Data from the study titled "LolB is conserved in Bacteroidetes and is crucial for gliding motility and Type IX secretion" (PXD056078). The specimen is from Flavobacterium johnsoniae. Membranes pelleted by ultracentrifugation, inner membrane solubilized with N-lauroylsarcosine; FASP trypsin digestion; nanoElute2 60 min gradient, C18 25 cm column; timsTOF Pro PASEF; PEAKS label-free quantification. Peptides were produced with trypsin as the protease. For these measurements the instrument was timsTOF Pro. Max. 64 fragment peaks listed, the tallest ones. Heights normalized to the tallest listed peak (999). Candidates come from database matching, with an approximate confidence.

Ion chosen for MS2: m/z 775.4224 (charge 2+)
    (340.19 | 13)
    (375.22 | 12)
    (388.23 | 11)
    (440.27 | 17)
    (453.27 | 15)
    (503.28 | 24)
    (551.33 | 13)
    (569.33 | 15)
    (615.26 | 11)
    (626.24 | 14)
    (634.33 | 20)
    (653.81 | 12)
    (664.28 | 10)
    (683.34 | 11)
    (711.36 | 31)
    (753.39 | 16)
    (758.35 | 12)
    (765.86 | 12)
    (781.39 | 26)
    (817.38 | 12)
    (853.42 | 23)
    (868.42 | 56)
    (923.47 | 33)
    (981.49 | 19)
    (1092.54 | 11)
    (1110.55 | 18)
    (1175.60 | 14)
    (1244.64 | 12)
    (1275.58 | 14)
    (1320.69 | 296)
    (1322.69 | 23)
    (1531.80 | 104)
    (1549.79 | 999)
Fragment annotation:
mz,ion
340.19,int PLE
375.22,y3
453.27,int PLEL
503.28,y4
569.33,b5
634.33,y5
711.36,y12^2+
781.39,y6
868.42,y7
981.49,y8
1092.54,y9-H2O
1110.55,y9
1175.60,b10
1320.69,y11
Best hit: KTPLELSFMQVEK - 99%
Precursor error: +5.2 ppm
Backbone bonds with an ion: 9 of 12
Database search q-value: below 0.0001
Taxon: Flavobacterium johnsoniae
Order not fixed by the main ion series: P3-L4, V11-K13